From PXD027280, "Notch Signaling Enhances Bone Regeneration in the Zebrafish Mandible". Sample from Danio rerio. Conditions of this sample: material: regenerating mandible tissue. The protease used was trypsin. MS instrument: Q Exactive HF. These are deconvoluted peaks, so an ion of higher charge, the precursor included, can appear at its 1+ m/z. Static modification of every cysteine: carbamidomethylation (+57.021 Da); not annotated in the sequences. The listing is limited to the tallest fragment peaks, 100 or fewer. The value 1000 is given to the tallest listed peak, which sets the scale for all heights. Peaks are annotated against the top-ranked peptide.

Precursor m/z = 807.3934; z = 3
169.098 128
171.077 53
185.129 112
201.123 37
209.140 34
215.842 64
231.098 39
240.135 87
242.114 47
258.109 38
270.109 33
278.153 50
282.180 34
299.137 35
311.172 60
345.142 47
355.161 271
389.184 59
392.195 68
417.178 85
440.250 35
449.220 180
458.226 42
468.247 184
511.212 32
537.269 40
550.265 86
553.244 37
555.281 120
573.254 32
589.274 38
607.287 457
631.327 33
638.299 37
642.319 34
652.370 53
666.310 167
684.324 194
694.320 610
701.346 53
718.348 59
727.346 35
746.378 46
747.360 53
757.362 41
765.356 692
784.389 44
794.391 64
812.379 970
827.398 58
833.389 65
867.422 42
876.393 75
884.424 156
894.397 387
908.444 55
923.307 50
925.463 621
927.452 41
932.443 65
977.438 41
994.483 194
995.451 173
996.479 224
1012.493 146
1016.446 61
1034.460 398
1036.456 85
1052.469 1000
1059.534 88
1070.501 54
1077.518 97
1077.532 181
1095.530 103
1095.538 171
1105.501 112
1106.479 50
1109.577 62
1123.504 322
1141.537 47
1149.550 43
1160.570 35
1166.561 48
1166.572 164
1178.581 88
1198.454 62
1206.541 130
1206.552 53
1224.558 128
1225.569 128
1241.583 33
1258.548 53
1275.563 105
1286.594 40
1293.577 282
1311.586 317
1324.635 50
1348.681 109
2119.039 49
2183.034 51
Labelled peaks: internal-PA = 169.098, b2 = 185.129, internal-LS = 201.123, internal-TE = 231.098, internal-PAA = 240.135, internal-EQ = 258.109, y2 = 278.153, b3 = 282.180, internal-SEQ = 345.142, internal-PAAD = 355.161, y3 = 392.195, y4 = 449.220, internal-LSEQ = 458.226, internal-PAADL = 468.247, y5 = 550.265, y12-H2O++ = 553.244, internal-PAADLS = 555.281, y6-H2O = 589.274, y6 = 607.287, b7 = 652.370, y7 = 694.320, y8 = 765.356, y9-H2O = 876.393, y9 = 894.397, y19-H2O++ = 932.443, y10-H2O = 977.438, y10 = 995.451, y11 = 1052.469, y12-H2O = 1105.501, y12-NH3 = 1106.479, b11 = 1109.577, y12 = 1123.504, y24-NH3++ = 1166.561, y13-H2O = 1206.541, y13 = 1224.558, y13 iso1 = 1225.569, y14-H2O = 1293.577, y14 = 1311.586
Top hit: AIPAADLSEQISTAGTEASGTGNMK, probability 98%
Mods: none
Error: +1.9 ppm
Explained intensity: 52%
Species: Danio rerio
Order not fixed by the main ion series: A1-I2, A4-L7, S8-I11, M24-K25